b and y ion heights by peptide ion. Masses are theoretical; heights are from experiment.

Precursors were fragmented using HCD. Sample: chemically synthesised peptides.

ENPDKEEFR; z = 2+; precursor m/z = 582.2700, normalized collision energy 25
	175.12 <4> y1
	244.09 <17> b2
	322.19 <22> y2
	341.15 <1> b3
	354.69 <2> y5++
	412.20 <1> y6++
	451.23 <6> y3
	456.17 <1> b4
	460.73 <100> y7++
	517.75 <26> y8++
	580.27 <12> y4
	584.27 <1> b5
	708.37 <10> y5
	713.31 <2> b6
	823.39 <5> y6
	842.35 <7> b7
	920.45 <35> y7
	989.42 <1> b8

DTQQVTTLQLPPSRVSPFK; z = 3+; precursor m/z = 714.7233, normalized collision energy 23
	147.11 <1> y1
	217.08 <10> b2
	345.14 <5> b3
	473.20 <18> b4
	507.79 <26> y9++
	564.33 <8> y10++
	572.27 <18> b5
	628.36 <9> y11++
	673.32 <2> b6
	684.90 <9> y12++
	735.43 <16> y13++
	785.95 <100> y14++
	835.49 <52> y15++
	899.51 <47> y16++
	963.54 <11> y17++
	1014.57 <8> y9
	1127.66 <1> y10
	1128.59 <4> b10

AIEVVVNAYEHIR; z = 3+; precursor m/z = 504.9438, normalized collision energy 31
	175.12 <14> y1
	185.13 <48> b2
	288.20 <5> y2
	314.17 <14> b3
	413.24 <6> b4
	425.26 <16> y3
	451.73 <27> y7++
	501.26 <29> y8++
	550.80 <19> y9++
	554.30 <23> y4
	600.33 <10> y10++
	664.85 <8> y11++
	717.37 <37> y5
	788.40 <36> y6
	902.45 <100> y7
	1001.52 <59> y8
	1100.58 <21> y9

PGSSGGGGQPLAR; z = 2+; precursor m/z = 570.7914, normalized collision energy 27
	155.08 <60> b2
	175.12 <26> y1
	242.11 <63> b3
	246.16 <19> y2
	329.15 <38> b4
	386.17 <14> b5
	443.19 <10> b6
	456.29 <89> y4
	493.75 <13> y11++
	522.27 <21> y12++
	641.37 <20> y6
	685.29 <36> b9
	698.39 <36> y7
	755.42 <58> y8
	812.44 <100> y9
	895.43 <18> b11
	899.47 <74> y10
	966.46 <12> b12
	986.50 <76> y11
	1043.52 <87> y12

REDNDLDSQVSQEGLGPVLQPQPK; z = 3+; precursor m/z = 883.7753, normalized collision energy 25
	147.11 <4> y1
	235.14 <3> y4++
	244.17 <31> y2
	286.15 <1> b2
	372.17 <2> b6++
	372.22 <3> y3
	401.18 <4> b3
	429.68 <6> b7++
	453.77 <41> y8++
	469.28 <66> y4
	473.20 <4> b8++
	482.28 <17> y9++
	537.23 <12> b9++
	538.83 <3> y10++
	567.34 <5> y11++
	586.76 <16> b10++
	597.34 <20> y5
	631.86 <2> y12++
	694.31 <4> b12++
	695.89 <2> y13++
	710.42 <24> y6
	739.40 <3> y14++
	743.33 <19> b6
	758.83 <23> b13++
	787.34 <31> b14++
	809.49 <5> y7
	843.88 <9> b15++
	858.36 <22> b7
	872.39 <11> b16++
	906.54 <80> y8
	920.92 <2> b17++
	945.39 <7> b8
	963.56 <100> y9
	970.45 <4> b18++
	1027.00 <3> b19++
	1073.45 <30> b9
	1076.65 <9> y10
	1091.02 <5> b20++
	1133.67 <30> y11
	1172.52 <39> b10
	1259.55 <10> b11
	1262.71 <11> y12
	1387.61 <7> b12
	1390.77 <3> y13
	1477.80 <7> y14
	1516.65 <8> b13
	1573.67 <7> b14
	1686.76 <5> b15
	1743.78 <6> b16

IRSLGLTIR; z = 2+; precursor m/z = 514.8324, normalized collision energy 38
	175.12 <100> y1
	270.19 <16> b2
	288.20 <10> y2
	320.71 <1> b6++
	357.22 <6> b3
	371.23 <8> b7++
	389.25 <8> y3
	458.29 <21> y8++
	470.31 <3> b4
	502.33 <9> y4
	527.33 <20> b5
	559.36 <35> y5
	640.41 <30> b6
	672.44 <21> y6
	741.46 <45> b7
	759.47 <89> y7
	854.55 <9> b8

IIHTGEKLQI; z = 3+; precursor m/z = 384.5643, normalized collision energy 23
	132.10 <29> y1
	182.62 <2> b3++
	227.18 <4> b2
	233.14 <2> b4++
	260.16 <4> y2
	326.18 <1> b6++
	364.23 <12> b3
	373.24 <2> y3
	390.22 <4> b7++
	394.73 <1> y7++
	446.77 <3> b8++
	463.26 <47> y8++
	465.28 <2> b4
	501.34 <5> y4
	510.80 <92> b9++
	519.80 <100> y9++
	522.30 <1> b5
	630.38 <4> y5
	651.35 <11> b6
	687.40 <11> y6
	779.44 <6> b7
	788.45 <38> y7
	925.51 <1> y8

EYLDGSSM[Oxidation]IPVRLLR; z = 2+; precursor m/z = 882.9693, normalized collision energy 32
	175.12 <39> y1
	288.20 <3> y2
	293.11 <18> b2
	401.29 <3> y3
	433.80 <3> y7++
	507.32 <3> y8++
	622.86 <100> y11++
	680.37 <5> y12++
	753.51 <10> y6
	818.45 <12> y14++
	1359.74 <3> y12
	1590.82 <6> b14

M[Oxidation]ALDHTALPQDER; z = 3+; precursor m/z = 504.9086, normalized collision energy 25
	175.12 <3> y1
	219.08 <6> b2
	292.63 <1> b5++
	304.16 <22> y2
	322.65 <80> y5++
	332.16 <2> b3
	343.15 <10> b6++
	378.67 <19> b7++
	379.20 <6> y6++
	419.19 <6> y3
	435.21 <7> b8++
	465.24 <1> y8++
	483.74 <1> b9++
	533.77 <3> y9++
	547.25 <10> y4
	584.25 <2> b5
	591.28 <4> y10++
	605.28 <1> b11++
	644.30 <100> y5
	647.82 <12> y11++
	683.34 <10> y12++
	685.30 <2> b6
	756.33 <26> b7
	757.38 <8> y6
	828.42 <8> y7
	869.42 <23> b8
	929.47 <2> y8

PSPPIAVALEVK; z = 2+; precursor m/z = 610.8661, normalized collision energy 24
	147.11 <1> y1
	185.09 <4> b2
	246.18 <2> y2
	282.14 <1> b3
	375.22 <1> y3
	470.30 <1> y9++
	492.28 <1> b5
	518.82 <100> y10++
	559.34 <1> y5
	562.34 <3> y11++
	658.41 <1> y6
	842.53 <1> y8
	939.59 <5> y9
	975.55 <1> b10
	1036.64 <4> y10
	1123.67 <1> y11

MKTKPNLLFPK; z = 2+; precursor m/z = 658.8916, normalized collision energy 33
	147.11 <28> y1
	244.17 <100> y2
	260.14 <29> b2
	361.19 <21> b3
	391.23 <22> y3
	478.80 <2> y8++
	489.29 <6> b4
	504.32 <4> y4
	529.32 <4> y9++
	537.31 <3> b9++
	586.34 <5> b5
	593.37 <9> y10++
	700.38 <3> b6
	731.45 <2> y6
	813.47 <3> b7
	828.50 <54> y7
	926.55 <11> b8
	956.59 <14> y8
	1057.64 <32> y9
	1073.62 <34> b9
	1185.74 <4> y10

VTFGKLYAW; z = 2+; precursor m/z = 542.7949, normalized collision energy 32
	201.12 <79> b2
	205.10 <79> y1
	276.13 <35> y2
	348.19 <10> b3
	405.21 <3> b4
	439.20 <5> y3
	442.74 <5> y7++
	493.26 <3> y8++
	533.31 <32> b5
	552.28 <5> y4
	646.39 <10> b6
	680.38 <98> y5
	737.40 <70> y6
	809.46 <11> b7
	880.49 <17> b8
	884.47 <100> y7
	985.51 <32> y8

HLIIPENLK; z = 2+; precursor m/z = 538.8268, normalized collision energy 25
	147.11 <7> y1
	251.15 <94> b2
	260.20 <3> y2
	357.21 <1> y6++
	364.23 <20> b3
	374.24 <5> y3
	409.23 <2> b7++
	465.77 <1> b8++
	477.32 <18> b4
	600.34 <40> y5
	703.41 <4> b6
	713.42 <30> y6
	817.46 <9> b7
	826.50 <100> y7
	930.54 <7> b8
	939.59 <27> y8

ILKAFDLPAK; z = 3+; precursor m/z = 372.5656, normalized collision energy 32
	147.11 <51> y1
	158.10 <10> y3++
	218.15 <28> y2
	227.18 <34> b2
	272.16 <8> y5++
	315.20 <100> y3
	344.71 <1> b6++
	355.27 <2> b3
	426.31 <5> b4
	428.29 <20> y4
	445.26 <10> y8++
	501.80 <1> y9++
	543.31 <6> y5
	573.38 <2> b5
	688.40 <10> b6
	690.38 <11> y6
	761.42 <31> y7
	801.49 <1> b7
	889.51 <3> y8